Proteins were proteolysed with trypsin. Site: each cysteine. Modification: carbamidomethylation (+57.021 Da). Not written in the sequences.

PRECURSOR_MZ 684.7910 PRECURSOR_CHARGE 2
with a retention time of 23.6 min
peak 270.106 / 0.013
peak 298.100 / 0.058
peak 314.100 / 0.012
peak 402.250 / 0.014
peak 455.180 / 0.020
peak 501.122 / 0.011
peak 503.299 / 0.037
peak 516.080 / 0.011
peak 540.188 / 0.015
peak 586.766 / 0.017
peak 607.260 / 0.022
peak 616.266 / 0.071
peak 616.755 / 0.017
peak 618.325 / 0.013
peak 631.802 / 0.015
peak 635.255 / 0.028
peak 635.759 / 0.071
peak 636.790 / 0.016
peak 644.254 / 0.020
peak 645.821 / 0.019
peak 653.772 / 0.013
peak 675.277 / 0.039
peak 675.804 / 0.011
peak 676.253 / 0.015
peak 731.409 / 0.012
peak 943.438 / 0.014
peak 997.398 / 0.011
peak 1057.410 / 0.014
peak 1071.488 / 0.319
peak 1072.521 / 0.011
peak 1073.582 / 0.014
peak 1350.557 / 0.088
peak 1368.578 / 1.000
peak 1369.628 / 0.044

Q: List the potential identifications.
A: HCPY(+79.97)LDTINR
Chance of being right: 99%
Other possibilities: none in contention

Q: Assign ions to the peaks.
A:
m/z 270.106: a(2)
m/z 298.100: b(2)
m/z 402.250: y(3)
m/z 501.122: internal CPY(+79.97)
m/z 503.299: y(4)
m/z 607.260: y(9)-H2O++
m/z 616.266: y(9)++
m/z 618.325: y(5)
m/z 675.804: prec-H2O++
m/z 731.409: y(6)
m/z 1071.488: y(8)
m/z 1368.578: prec

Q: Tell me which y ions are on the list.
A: y3, y4, y5, y6, y8 and y9.

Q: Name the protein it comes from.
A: Ubiquitin carboxyl-terminal hydrolase 39 (USP39, Q53GS9), residues 104 to 113.

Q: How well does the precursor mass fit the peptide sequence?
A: Since the calculated m/z is 684.7919, the error works out to -1.4 ppm.

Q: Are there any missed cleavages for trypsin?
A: Count: 0.